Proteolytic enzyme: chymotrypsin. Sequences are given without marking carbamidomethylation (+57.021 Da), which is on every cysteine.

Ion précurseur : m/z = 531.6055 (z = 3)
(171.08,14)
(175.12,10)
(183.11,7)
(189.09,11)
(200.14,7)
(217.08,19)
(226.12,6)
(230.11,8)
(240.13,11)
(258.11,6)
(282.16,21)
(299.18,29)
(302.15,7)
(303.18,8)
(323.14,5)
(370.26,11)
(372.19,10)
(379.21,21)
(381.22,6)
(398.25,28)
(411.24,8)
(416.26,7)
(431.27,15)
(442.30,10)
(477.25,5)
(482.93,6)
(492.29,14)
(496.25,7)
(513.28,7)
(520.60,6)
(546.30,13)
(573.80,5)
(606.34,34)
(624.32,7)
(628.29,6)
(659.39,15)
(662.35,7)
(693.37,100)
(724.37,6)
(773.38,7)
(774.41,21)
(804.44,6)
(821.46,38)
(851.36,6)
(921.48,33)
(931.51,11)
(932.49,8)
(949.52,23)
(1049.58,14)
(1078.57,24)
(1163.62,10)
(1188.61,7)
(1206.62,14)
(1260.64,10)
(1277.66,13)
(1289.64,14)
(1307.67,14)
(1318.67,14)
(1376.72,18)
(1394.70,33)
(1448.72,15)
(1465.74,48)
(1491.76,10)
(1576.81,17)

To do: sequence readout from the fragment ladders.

The precursor at m/z 531.6055 with charge 3+ has a neutral mass of 1591.795 Da.

The y series is read from the C-terminus and starts from water plus a proton (19.018):
y1 175.12: +156.10 = R
y2 303.18: +128.06 = Q
y3 431.27: +128.09 = K
y5 659.39: +228.12 = a gap, perhaps D + L/I, or E + V
y6 774.41: +115.02 = D
y7 921.48: +147.07 = F
y8 1049.58: +128.10 = K
y9 1163.62: +114.04 = N
y10 1277.66: +114.04 = N
y11 1376.72: +99.06 = V
y12 1491.76: +115.04 = D
Step from the last y ion to MH+: 101.04 = T

Partial sequence: TDVNNKFD[228.12]KQR.

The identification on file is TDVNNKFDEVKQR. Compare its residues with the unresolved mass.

228.12 Da is EV, whose residues add up to 228.111.
The peptide's calculated mass is 1591.795 Da.

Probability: 0.99
Fragment annotation: 175.12 = y1, 189.09 = a2, 217.08 = b2, 303.18 = y2, 431.27 = y3, 573.80 = y9-NH3^2, 659.39 = y5, 774.41 = y6, 921.48 = y7, 1049.58 = y8, 1163.62 = y9, 1260.64 = y10-NH3, 1277.66 = y10, 1376.72 = y11, 1491.76 = y12